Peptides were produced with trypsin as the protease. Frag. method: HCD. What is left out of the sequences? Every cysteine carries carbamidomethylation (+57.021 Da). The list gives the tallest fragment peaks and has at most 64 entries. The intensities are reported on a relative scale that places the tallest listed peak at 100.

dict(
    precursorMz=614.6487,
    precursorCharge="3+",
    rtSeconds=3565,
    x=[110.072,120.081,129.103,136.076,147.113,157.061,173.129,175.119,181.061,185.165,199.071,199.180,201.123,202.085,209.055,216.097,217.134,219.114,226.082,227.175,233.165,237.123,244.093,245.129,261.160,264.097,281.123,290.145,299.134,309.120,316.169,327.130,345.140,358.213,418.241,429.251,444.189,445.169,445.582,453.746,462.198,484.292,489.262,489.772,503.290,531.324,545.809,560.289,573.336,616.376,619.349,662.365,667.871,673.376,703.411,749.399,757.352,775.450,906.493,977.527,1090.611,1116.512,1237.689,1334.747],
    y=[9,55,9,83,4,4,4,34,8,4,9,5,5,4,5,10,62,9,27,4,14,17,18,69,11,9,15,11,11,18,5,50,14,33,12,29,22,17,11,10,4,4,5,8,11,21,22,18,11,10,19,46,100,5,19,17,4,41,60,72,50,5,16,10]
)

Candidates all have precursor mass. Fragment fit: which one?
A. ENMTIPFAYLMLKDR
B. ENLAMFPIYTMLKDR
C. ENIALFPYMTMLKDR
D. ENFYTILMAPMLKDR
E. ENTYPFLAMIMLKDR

E: ENTYPFLAMIMLKDR. Matches among the b and y ions: 7 for A, 6 for B, 6 for C, 6 for D and 18 for E.

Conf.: 99%
Peak assignments: 120.081 -> F immonium, 136.076 -> Y immonium, 175.119 -> y1, 216.097 -> a2, 217.134 -> int. PF-CO, 226.082 -> b2-H2O, 233.165 -> int. FL-CO, 244.093 -> b2, 245.129 -> int. PF, 261.160 -> int. FL, 290.145 -> y2, 316.169 -> int. LAM, 327.130 -> b3-H2O, 345.140 -> b3, 358.213 -> int. PFL, 418.241 -> y3, 429.251 -> int. PFLA, 453.746 -> y7 2+, 489.262 -> y8 2+, 531.324 -> y4, 545.809 -> y9 2+, 560.289 -> int. PFLAM, 619.349 -> y10 2+, 662.365 -> y5, 667.871 -> y11 2+, 673.376 -> int. PFLAMI, 749.399 -> y12 2+, 775.450 -> y6, 906.493 -> y7, 977.527 -> y8, 1090.611 -> y9, 1237.689 -> y10